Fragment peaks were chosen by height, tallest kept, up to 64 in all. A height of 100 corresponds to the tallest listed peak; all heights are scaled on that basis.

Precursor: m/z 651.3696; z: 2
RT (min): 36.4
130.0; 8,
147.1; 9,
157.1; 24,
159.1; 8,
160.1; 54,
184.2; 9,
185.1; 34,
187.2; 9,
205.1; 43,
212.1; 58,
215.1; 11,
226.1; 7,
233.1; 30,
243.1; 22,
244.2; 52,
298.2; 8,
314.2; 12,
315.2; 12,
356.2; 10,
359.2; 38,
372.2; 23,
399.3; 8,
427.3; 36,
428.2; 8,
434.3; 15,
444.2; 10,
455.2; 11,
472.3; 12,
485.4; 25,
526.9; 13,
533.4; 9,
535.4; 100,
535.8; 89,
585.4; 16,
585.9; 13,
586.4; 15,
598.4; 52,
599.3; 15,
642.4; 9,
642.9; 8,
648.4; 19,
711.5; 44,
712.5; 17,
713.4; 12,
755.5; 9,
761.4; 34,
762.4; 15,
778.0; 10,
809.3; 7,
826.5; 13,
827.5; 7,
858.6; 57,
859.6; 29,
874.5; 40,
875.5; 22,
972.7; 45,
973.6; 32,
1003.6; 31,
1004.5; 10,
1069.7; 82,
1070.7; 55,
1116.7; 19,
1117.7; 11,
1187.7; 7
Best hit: MTPNFIIIGAPK
P(correct): 99%
Calculated mass: 1300.7213 Da
Explained intensity: 51%
Cleavages seen: 11 of 11
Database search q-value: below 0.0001
Protein: Sulfotransferase (Nmar_0166, A9A1U1)
Residues: 27-38
Peak labels:
130.0; 8 = y1-17,
147.1; 9 = y1,
157.1; 24 = ?,
159.1; 8 = ?,
160.1; 54 = ?,
184.2; 9 = ?,
185.1; 34 = ?,
187.2; 9 = ?,
205.1; 43 = a2,
212.1; 58 = ?,
215.1; 11 = b2-18,
226.1; 7 = y2-18,
233.1; 30 = b2,
243.1; 22 = ?,
244.2; 52 = y2,
298.2; 8 = y3-17,
314.2; 12 = ?,
315.2; 12 = y3,
356.2; 10 = y7^2,
359.2; 38 = ?,
372.2; 23 = y4,
399.3; 8 = ?,
427.3; 36 = ?,
428.2; 8 = ?,
434.3; 15 = ?,
444.2; 10 = b4,
455.2; 11 = ?,
472.3; 12 = ?,
485.4; 25 = y5,
526.9; 13 = ?,
533.4; 9 = ?,
535.4; 100 = y10^2,
535.8; 89 = ?,
585.4; 16 = ?,
585.9; 13 = y11^2,
586.4; 15 = ?,
598.4; 52 = y6,
599.3; 15 = y6 M+1,
642.4; 9 = p-18^2,
642.9; 8 = ?,
648.4; 19 = ?,
711.5; 44 = y7,
712.5; 17 = y7 M+1,
713.4; 12 = ?,
755.5; 9 = ?,
761.4; 34 = ?,
762.4; 15 = ?,
778.0; 10 = ?,
809.3; 7 = ?,
826.5; 13 = ?,
827.5; 7 = ?,
858.6; 57 = y8,
859.6; 29 = y8 M+1,
874.5; 40 = ?,
875.5; 22 = ?,
972.7; 45 = y9,
973.6; 32 = y9 M+1,
1003.6; 31 = ?,
1004.5; 10 = ?,
1069.7; 82 = y10,
1070.7; 55 = y10 M+1,
1116.7; 19 = ?,
1117.7; 11 = ?,
1187.7; 7 = ?

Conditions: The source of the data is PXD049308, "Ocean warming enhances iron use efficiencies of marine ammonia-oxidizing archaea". Organism of origin: Nitrosopumilus maritimus SCM1. Experimental condition: strain: SCM1; material: whole cells; medium: trace metal clean medium with 1 mM ammonia. Enzyme used for proteolysis: trypsin. The data come from Orbitrap Fusion. Fragment tolerance: 0.5 m/z.